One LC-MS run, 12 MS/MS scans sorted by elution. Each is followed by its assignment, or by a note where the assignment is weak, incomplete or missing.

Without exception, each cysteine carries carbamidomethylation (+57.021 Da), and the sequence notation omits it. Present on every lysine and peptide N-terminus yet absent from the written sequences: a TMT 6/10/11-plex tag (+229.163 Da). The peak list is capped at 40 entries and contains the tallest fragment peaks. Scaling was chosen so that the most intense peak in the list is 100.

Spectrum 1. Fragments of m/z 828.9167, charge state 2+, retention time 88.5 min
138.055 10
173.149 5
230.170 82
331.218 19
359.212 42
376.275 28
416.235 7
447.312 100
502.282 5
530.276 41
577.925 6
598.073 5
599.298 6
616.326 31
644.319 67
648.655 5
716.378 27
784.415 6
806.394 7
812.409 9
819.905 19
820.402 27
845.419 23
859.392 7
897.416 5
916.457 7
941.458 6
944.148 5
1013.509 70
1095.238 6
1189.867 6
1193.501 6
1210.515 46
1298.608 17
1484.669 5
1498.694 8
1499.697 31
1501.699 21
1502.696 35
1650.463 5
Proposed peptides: {"EGNNPAEN(-nh3)GDAK": "likely"}
Ions assigned:
m/z 230.170: cleaved tag
m/z 331.218: a1
m/z 359.212: b1
m/z 376.275: y1
m/z 416.235: b2
m/z 447.312: y2
m/z 502.282: a3
m/z 530.276: b3
m/z 616.326: a4
m/z 644.319: b4
m/z 716.378: y5
m/z 784.415: a6
m/z 812.409: b6
m/z 819.905: p-H2O++
m/z 820.402: p-NH3++
m/z 845.419: y6
m/z 916.457: y7
m/z 941.458: b7
m/z 1013.509: y8
m/z 1210.515: b10
m/z 1298.608: y11

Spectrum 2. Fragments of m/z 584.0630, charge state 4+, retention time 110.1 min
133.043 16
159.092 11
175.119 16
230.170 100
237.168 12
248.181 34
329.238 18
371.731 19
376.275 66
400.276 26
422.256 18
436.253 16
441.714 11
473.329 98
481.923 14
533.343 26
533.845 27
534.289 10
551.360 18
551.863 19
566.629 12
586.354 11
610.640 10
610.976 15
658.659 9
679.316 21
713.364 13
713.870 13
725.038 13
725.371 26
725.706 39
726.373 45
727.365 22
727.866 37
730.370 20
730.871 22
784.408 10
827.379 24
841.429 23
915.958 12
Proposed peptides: {"VAWREPGRCELNCPK selected as M+3": "near certain"}
Ions assigned:
m/z 133.043: immonium C(cam)
m/z 159.092: immonium W
m/z 230.170: cleaved tag
m/z 237.168: y2++
m/z 329.238: b1
m/z 371.731: b4++
m/z 376.275: y1
m/z 400.276: b2
m/z 436.253: b5++
m/z 473.329: y2
m/z 566.629: b12+++
m/z 586.354: b3
m/z 727.365: b10-NH3++
m/z 727.866: b10-NH3++ isotope
m/z 730.370: y10++
m/z 730.871: y10++ isotope

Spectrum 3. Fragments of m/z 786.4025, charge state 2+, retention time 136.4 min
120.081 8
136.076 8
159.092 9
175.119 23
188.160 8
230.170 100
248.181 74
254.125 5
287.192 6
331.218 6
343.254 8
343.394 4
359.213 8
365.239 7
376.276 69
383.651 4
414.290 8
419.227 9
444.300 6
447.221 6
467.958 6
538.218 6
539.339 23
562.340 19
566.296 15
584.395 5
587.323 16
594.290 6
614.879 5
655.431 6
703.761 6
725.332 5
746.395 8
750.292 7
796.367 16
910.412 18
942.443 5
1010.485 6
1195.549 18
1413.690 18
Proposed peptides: {"GCFMANVADK selected as M+1": "very likely"}
Ions assigned:
m/z 120.081: immonium F
m/z 230.170: cleaved tag
m/z 287.192: b1
m/z 376.276: y1
m/z 419.227: a2
m/z 447.221: b2
m/z 562.340: y3
m/z 566.296: a3
m/z 594.290: b3
m/z 725.332: b4
m/z 796.367: b5
m/z 910.412: b6
m/z 1195.549: b9

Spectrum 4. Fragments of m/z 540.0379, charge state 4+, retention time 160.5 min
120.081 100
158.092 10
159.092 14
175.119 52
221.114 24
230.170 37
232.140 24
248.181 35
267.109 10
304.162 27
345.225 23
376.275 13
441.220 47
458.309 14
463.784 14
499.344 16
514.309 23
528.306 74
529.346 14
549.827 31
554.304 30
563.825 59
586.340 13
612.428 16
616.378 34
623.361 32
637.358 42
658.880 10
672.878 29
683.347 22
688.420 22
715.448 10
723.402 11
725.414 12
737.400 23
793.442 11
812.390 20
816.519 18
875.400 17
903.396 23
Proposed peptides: {"ALGDRLAEAFAEELHER selected as M+1": "near certain"}
Ions assigned:
m/z 120.081: immonium F
m/z 158.092: y1-NH3
m/z 175.119: y1
m/z 221.114: y3++
m/z 230.170: cleaved tag
m/z 267.109: internal HE
m/z 304.162: y2
m/z 441.220: y3
m/z 463.784: b7++
m/z 528.306: b8++
m/z 554.304: y4
m/z 563.825: b9++
m/z 586.340: b4
m/z 637.358: b10++
m/z 672.878: b11++
m/z 683.347: y5
m/z 725.414: b5-NH3
m/z 737.400: b12++
m/z 812.390: y6

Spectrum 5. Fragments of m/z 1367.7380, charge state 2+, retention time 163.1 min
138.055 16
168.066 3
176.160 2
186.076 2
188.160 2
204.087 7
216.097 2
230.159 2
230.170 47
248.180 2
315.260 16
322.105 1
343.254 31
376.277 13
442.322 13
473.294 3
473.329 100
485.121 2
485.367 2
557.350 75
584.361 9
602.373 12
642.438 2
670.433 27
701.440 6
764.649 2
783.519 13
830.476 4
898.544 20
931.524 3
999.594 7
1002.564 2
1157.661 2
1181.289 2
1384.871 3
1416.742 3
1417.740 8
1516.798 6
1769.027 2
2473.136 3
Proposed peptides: {"IVDIIDTTGSGDVNTATEVEPK selected as M+2": "near certain"}
Ions assigned:
m/z 216.097: internal NT
m/z 230.170: cleaved tag
m/z 315.260: a1
m/z 343.254: b1
m/z 376.277: y1
m/z 442.322: b2
m/z 473.329: y2
m/z 557.350: b3
m/z 584.361: y3-H2O
m/z 602.373: y3
m/z 642.438: a4
m/z 670.433: b4
m/z 701.440: y4
m/z 783.519: b5
m/z 830.476: y5
m/z 898.544: b6
m/z 931.524: y6
m/z 999.594: b7
m/z 1002.564: y7
m/z 1157.661: b9
m/z 1416.742: b12
m/z 1417.740: b12 isotope

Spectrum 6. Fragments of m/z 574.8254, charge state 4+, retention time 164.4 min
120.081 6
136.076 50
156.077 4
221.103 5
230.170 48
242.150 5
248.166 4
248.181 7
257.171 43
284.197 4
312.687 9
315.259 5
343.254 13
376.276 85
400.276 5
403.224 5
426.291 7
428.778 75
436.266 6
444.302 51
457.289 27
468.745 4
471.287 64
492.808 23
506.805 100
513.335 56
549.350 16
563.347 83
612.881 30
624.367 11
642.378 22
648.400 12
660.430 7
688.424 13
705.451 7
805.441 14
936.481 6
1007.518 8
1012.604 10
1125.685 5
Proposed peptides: {"LTPFM(ox)LGALVAMYEHK selected as M+1": "very likely"}
Ions assigned:
m/z 120.081: immonium F
m/z 136.076: immonium Y
m/z 230.170: cleaved tag
m/z 242.150: internal LGA
m/z 257.171: y2++
m/z 284.197: internal ALV
m/z 312.687: y3-H2O++
m/z 315.259: a1
m/z 343.254: b1
m/z 376.276: y1
m/z 403.224: y4++
m/z 426.291: b2-H2O
m/z 444.302: b2
m/z 468.745: y5++
m/z 513.335: y2
m/z 624.367: y3-H2O
m/z 642.378: y3
m/z 660.430: a4
m/z 688.424: b4
m/z 805.441: y4
m/z 936.481: y5
m/z 1007.518: y6
m/z 1012.604: b8-CH4SO
m/z 1125.685: b9-CH4SO

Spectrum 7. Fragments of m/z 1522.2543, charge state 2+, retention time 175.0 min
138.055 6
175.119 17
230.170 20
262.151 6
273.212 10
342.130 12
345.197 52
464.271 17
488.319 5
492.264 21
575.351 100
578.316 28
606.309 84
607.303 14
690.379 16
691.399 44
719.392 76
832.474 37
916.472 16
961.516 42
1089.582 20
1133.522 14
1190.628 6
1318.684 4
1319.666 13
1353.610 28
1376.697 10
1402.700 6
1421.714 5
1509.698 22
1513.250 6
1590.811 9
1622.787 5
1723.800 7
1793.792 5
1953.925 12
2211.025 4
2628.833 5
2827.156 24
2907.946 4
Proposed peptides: {"DFNLLEQTETLGVGYGCPEDSLISR selected as M+1": "near certain"}
Ions assigned:
m/z 175.119: y1
m/z 230.170: cleaved tag
m/z 262.151: y2
m/z 342.130: internal PED
m/z 345.197: b1
m/z 464.271: a2
m/z 488.319: y4
m/z 492.264: b2
m/z 575.351: y5
m/z 578.316: a3
m/z 606.309: b3
m/z 690.379: y6
m/z 691.399: a4
m/z 719.392: b4
m/z 832.474: b5
m/z 916.472: y8
m/z 961.516: b6
m/z 1089.582: b7
m/z 1133.522: y10
m/z 1190.628: b8
m/z 1319.666: b9
m/z 1353.610: y12
m/z 1402.700: b10-H2O
m/z 1509.698: y14
m/z 1513.250: p-NH3++
m/z 1590.811: b12
m/z 1622.787: y15
m/z 1953.925: y18
m/z 2211.025: y20

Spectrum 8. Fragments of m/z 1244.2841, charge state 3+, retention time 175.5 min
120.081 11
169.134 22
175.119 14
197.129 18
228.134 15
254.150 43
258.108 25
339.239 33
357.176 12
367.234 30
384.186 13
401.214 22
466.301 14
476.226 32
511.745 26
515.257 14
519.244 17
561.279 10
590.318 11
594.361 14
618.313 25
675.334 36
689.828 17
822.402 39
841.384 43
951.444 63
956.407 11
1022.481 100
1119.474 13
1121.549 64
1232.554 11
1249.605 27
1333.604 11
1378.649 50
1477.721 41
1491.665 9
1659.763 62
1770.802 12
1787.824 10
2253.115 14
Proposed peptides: {"ECVGFEAVQEVPVGLVQPASATLYDYYNPER selected as M+1": "near certain"}
Ions assigned:
m/z 120.081: immonium F
m/z 169.134: internal VP-CO
m/z 175.119: y1
m/z 197.129: internal VP
m/z 228.134: internal VQ
m/z 254.150: internal PVG
m/z 258.108: internal QE
m/z 357.176: internal VQE
m/z 367.234: internal PVGL
m/z 384.186: y3-NH3
m/z 401.214: y3
m/z 466.301: internal PVGLV
m/z 515.257: y4
m/z 519.244: b2
m/z 590.318: a3
m/z 594.361: internal PVGLVQ
m/z 618.313: b3
m/z 675.334: b4
m/z 822.402: b5
m/z 841.384: y6
m/z 951.444: b6
m/z 956.407: y7
m/z 1022.481: b7
m/z 1119.474: y8
m/z 1121.549: b8
m/z 1232.554: y9
m/z 1249.605: b9
m/z 1333.604: y10
m/z 1378.649: b10
m/z 1477.721: b11
m/z 1491.665: y12
m/z 1659.763: y14
m/z 1770.802: y15-NH3
m/z 1787.824: y15
m/z 2253.115: y20

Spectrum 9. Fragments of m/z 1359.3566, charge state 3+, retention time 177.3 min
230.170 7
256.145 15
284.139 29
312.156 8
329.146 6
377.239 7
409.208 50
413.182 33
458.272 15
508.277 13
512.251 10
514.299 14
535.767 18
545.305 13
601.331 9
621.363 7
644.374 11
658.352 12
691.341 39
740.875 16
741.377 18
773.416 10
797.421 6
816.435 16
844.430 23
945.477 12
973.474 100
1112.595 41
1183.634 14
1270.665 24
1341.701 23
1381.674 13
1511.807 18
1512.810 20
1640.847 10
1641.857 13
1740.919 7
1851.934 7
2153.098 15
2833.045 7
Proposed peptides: {"FHSGWEPPVDVLQEAPWEVEGLASAPIEEVSPVSR selected as M+3": "near certain"}
Ions assigned:
m/z 230.170: cleaved tag
m/z 256.145: internal PW-CO
m/z 284.139: internal PW
m/z 312.156: internal PVD
m/z 329.146: internal QEA
m/z 377.239: b1
m/z 409.208: internal PPVD
m/z 413.182: internal WEP
m/z 458.272: y4
m/z 508.277: y9++
m/z 512.251: internal PWEV
m/z 514.299: b2
m/z 535.767: b7++
m/z 545.305: y5
m/z 601.331: b3
m/z 621.363: internal PPVDVL
m/z 644.374: y6
m/z 658.352: b4
m/z 691.341: b10++
m/z 740.875: b11++
m/z 741.377: b11++ isotope
m/z 773.416: y7
m/z 797.421: b12++
m/z 816.435: a5
m/z 844.430: b5
m/z 945.477: a6
m/z 973.474: b6
m/z 1112.595: y10
m/z 1183.634: y11
m/z 1270.665: y12
m/z 1341.701: y13
m/z 1381.674: b10
m/z 1511.807: y15
m/z 1512.810: y15 isotope
m/z 1640.847: y16
m/z 1641.857: y16 isotope
m/z 1851.934: y18-NH3

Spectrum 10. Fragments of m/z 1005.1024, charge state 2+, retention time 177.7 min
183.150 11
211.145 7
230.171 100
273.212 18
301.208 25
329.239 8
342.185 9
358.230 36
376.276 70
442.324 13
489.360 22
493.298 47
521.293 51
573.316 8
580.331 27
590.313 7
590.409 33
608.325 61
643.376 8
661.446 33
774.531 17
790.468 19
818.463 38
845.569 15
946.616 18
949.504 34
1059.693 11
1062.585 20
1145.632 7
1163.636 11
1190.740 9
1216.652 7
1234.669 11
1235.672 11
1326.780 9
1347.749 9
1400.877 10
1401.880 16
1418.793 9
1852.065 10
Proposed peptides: {"AGYSPIMLTALATLK selected as M+1": "near certain"}
Ions assigned:
m/z 183.150: internal PI-CO
m/z 211.145: internal PI
m/z 230.171: cleaved tag
m/z 273.212: a1
m/z 301.208: b1
m/z 342.185: internal PIM
m/z 358.230: b2
m/z 376.276: y1
m/z 489.360: y2
m/z 493.298: a3
m/z 521.293: b3
m/z 580.331: a4
m/z 590.313: b4-H2O
m/z 590.409: y3
m/z 608.325: b4
m/z 661.446: y4
m/z 774.531: y5
m/z 790.468: a6
m/z 818.463: b6
m/z 845.569: y6
m/z 946.616: y7
m/z 949.504: b7
m/z 1059.693: y8
m/z 1062.585: b8
m/z 1145.632: b9-H2O
m/z 1163.636: b9
m/z 1190.740: y9
m/z 1216.652: b10-H2O
m/z 1234.669: b10
m/z 1235.672: b10 isotope
m/z 1347.749: b11
m/z 1400.877: y11
m/z 1401.880: y11 isotope
m/z 1418.793: b12

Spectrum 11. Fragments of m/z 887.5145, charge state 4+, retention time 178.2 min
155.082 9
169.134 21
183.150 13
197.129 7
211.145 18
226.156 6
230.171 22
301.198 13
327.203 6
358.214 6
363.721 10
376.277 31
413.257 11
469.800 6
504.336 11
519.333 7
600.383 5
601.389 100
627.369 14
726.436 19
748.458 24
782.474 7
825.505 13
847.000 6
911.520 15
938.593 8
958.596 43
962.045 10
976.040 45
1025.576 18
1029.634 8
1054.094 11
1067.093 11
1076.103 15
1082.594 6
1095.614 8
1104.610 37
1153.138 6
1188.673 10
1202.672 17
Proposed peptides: {"SGGPVVVLVQLEREEEVTGPVIAPLFPQK selected as M+1": "near certain"}
Ions assigned:
m/z 155.082: internal GP
m/z 169.134: internal PV-CO
m/z 183.150: internal PL-CO
m/z 197.129: internal PV
m/z 211.145: internal PL
m/z 230.171: cleaved tag
m/z 301.198: y3++
m/z 358.214: internal PLF
m/z 376.277: y1
m/z 504.336: y2
m/z 601.389: y3
m/z 627.369: b5
m/z 726.436: b6
m/z 748.458: y4
m/z 782.474: b13++
m/z 825.505: b7
m/z 847.000: b14++
m/z 911.520: b15++
m/z 938.593: b8
m/z 958.596: y6
m/z 976.040: b16++
m/z 1025.576: b17++
m/z 1029.634: y7
m/z 1067.093: b18-H2O++
m/z 1076.103: b18++
m/z 1095.614: b19-H2O++
m/z 1104.610: b19++
m/z 1153.138: b20++
m/z 1202.672: b21++

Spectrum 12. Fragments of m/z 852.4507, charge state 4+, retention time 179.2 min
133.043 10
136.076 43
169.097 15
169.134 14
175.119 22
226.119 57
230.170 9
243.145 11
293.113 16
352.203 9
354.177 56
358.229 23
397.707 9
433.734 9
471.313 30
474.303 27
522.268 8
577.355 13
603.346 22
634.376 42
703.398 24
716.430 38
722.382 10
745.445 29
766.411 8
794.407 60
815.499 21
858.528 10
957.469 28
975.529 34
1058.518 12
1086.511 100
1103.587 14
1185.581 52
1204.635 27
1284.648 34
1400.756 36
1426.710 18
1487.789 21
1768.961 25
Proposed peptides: {"QLYCYEVVPQQPALSPVTQCVLESVLR selected as M+1": "near certain"}
Ions assigned:
m/z 133.043: immonium C(cam)
m/z 136.076: immonium Y
m/z 169.097: internal PA
m/z 175.119: y1
m/z 226.119: internal PQ
m/z 230.170: cleaved tag
m/z 293.113: internal YE
m/z 354.177: internal PQQ
m/z 358.229: b1
m/z 471.313: b2
m/z 474.303: y4
m/z 522.268: internal PQQPA
m/z 603.346: y5
m/z 634.376: b3
m/z 716.430: y6
m/z 766.411: a4
m/z 794.407: b4
m/z 815.499: y7
m/z 957.469: b5
m/z 975.529: y8
m/z 1058.518: a6
m/z 1086.511: b6
m/z 1103.587: y9
m/z 1185.581: b7
m/z 1204.635: y10
m/z 1284.648: b8
m/z 1400.756: y12
m/z 1487.789: y13
m/z 1768.961: y16

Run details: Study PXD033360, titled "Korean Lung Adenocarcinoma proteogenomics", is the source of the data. Species sampled: Homo sapiens. Sample details: material: lung tissue; clinical group: never-smoker lung adenocarcinoma without EGFR or ALK alteration; extract: tryptic peptides, high-pH reversed-phase fraction, global proteome; fraction: 7. Proteins were subjected to digestion with trypsin. Instrument: Q Exactive (fragmentation by HCD).